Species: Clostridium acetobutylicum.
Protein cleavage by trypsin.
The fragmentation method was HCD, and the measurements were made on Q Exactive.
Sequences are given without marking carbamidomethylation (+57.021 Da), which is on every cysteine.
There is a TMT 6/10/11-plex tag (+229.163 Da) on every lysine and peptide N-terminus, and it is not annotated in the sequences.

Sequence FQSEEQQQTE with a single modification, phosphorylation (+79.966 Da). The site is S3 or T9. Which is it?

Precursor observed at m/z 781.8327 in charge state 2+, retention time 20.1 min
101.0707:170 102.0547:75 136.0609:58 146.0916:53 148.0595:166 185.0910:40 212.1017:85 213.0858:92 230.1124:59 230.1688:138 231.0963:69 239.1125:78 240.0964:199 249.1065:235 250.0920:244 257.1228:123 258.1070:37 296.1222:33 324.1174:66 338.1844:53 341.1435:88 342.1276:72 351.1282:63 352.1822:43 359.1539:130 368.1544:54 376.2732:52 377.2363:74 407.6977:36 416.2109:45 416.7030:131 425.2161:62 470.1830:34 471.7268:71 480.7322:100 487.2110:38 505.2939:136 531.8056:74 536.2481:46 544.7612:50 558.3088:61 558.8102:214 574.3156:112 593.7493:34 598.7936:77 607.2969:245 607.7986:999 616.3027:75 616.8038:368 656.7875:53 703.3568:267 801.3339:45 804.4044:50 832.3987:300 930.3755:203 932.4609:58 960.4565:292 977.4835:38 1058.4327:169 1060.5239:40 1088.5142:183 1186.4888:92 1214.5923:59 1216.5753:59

FQS(+79.97)EEQQQTE, modified at S3. Compatible with y2 at 249.1065, b5 at 930.3755 and b6 at 1058.4327: S3. Not compatible: T9.

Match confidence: secure
Annotated peaks: 148.0595 -> y1, 249.1065 -> y2, 377.2363 -> b1, 505.2939 -> b2, 801.3339 -> b4, 930.3755 -> b5, 1058.4327 -> b6, 1186.4888 -> b7, 231.0963 -> y2-18, 359.1539 -> y3-18, 487.2110 -> y4-18, 574.3156 -> b3-98, 703.3568 -> b4-98, 832.3987 -> b5-98, 960.4565 -> b6-98, 1088.5142 -> b7-98, 1216.5753 -> b8-98, 101.0707 -> immonium Q, 102.0547 -> immonium E, 230.1688 -> intact tag